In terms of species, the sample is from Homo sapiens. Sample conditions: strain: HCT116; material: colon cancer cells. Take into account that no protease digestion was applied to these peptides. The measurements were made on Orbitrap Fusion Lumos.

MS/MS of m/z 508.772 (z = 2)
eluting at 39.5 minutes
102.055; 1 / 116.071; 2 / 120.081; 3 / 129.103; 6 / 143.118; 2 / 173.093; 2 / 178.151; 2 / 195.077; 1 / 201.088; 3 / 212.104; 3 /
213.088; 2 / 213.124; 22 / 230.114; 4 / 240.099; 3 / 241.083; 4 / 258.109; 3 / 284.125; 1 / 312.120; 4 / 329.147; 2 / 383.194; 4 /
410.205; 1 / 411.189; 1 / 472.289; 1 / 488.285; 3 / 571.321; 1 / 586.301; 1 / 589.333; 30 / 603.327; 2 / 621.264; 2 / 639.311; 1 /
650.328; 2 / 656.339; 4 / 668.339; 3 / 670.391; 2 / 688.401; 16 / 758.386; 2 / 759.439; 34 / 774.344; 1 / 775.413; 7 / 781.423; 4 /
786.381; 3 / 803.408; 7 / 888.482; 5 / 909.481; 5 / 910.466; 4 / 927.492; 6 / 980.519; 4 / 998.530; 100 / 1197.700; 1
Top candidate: QEAVTRLEA
Reliability: near certain, 99%
Molecular formula: C42H73N13O16
Theoretical neutral mass: 1015.5298 Da
Bonds covered: 6 of 8
Species: Homo sapiens
Neutral mass: 1015.529 Da
Order not shown by the fragments: R6-E8
What each peak is: {"488.285": "y4", "589.333": "y5 +T", "688.401": "y6 +V", "759.439": "y7 +A", "888.482": "y8 +E", "258.109": "b2 +QE", "329.147": "b3 +A", "927.492": "b8", "201.088": "y2-H2O", "571.321": "y5-H2O", "670.391": "y6-H2O", "240.099": "b2-H2O", "241.083": "b2-NH3", "312.120": "b3-NH3", "410.205": "b4-H2O", "411.189": "b4-NH3", "668.339": "b6-NH3", "781.423": "b7-NH3", "909.481": "b8-H2O", "910.466": "b8-NH3", "230.114": "a2", "102.055": "immonium E"}